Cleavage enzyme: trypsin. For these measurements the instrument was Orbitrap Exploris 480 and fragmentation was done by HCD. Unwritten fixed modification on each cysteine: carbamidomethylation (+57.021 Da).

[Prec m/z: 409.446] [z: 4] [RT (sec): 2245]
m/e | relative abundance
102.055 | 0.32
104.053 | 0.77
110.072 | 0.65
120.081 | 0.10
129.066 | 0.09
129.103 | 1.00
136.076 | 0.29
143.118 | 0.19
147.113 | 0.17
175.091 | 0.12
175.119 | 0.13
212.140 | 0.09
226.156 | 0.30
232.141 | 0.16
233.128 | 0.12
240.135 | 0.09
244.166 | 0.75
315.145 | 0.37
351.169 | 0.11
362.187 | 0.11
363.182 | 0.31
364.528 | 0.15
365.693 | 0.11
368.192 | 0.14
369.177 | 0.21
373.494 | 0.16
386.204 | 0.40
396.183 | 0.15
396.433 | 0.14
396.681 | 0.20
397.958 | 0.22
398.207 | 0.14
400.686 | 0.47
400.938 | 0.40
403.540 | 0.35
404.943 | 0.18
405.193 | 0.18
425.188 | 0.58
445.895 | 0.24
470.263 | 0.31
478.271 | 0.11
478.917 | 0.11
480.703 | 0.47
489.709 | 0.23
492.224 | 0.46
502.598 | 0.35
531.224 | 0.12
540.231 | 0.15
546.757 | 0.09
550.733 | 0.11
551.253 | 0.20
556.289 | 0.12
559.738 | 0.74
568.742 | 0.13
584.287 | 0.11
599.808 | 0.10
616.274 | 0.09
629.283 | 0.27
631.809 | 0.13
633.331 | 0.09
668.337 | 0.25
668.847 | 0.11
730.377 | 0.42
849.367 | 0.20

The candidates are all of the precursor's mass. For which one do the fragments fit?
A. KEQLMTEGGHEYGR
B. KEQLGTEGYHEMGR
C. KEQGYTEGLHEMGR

B fits best. b and y ions matched in the spectrum: 4 for A, 13 for B and 7 for C.

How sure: 0.99
Peak annotations: 175.119: y1; 232.141: y2; 363.182: y3; 492.224: y4; 629.283: y5; 315.145: y5++; 396.681: y6++; 849.367: y7; 425.188: y7++; 489.709: y8++; 540.231: y9++; 568.742: y10++; 386.204: b3; 480.703: y8-H2O++; 531.224: y9-H2O++; 559.738: y10-H2O++; 240.135: b2-H2O; 368.192: b3-H2O; 369.177: b3-NH3; 404.943: parent-H2O++++; 405.193: parent-NH3++++; 102.055: imm. E; 104.053: imm. M; 110.072: imm. H; 136.076: imm. Y